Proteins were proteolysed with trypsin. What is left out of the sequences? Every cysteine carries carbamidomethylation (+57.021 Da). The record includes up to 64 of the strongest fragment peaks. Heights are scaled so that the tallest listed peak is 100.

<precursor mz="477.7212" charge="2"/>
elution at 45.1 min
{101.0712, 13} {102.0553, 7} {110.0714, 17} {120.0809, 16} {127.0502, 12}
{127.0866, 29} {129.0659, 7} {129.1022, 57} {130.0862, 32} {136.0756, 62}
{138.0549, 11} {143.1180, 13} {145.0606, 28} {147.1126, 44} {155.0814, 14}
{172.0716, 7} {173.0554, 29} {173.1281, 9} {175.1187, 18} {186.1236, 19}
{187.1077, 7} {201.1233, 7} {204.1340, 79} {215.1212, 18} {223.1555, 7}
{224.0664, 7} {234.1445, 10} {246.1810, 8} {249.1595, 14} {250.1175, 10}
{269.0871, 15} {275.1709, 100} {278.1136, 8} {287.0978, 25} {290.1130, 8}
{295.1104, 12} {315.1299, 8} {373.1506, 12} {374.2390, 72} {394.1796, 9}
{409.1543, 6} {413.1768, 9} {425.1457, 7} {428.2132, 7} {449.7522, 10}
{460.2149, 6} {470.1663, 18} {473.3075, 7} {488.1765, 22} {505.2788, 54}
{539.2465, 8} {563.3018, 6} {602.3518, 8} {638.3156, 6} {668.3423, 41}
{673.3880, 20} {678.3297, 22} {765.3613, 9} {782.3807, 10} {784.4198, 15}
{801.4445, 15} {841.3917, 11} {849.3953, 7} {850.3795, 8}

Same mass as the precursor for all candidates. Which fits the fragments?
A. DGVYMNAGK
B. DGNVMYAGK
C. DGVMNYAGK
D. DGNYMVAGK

Best fit: D

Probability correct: 99%
Peak labels:
  101.0712 internal AG-CO
  129.0659 internal AG
  129.1022 y1-H2O
  130.0862 y1-NH3
  136.0756 imm Y
  145.0606 a2
  147.1126 y1
  172.0716 internal GN
  173.0554 b2
  186.1236 y2-H2O
  187.1077 y2-NH3
  204.1340 y2
  250.1175 internal NY-CO
  269.0871 b3-H2O
  275.1709 y3
  278.1136 internal NY
  287.0978 b3
  295.1104 internal YM
  374.2390 y4
  394.1796 internal YMV
  409.1543 internal NYM
  505.2788 y5
  668.3423 y6
  765.3613 y7-NH3
  782.3807 y7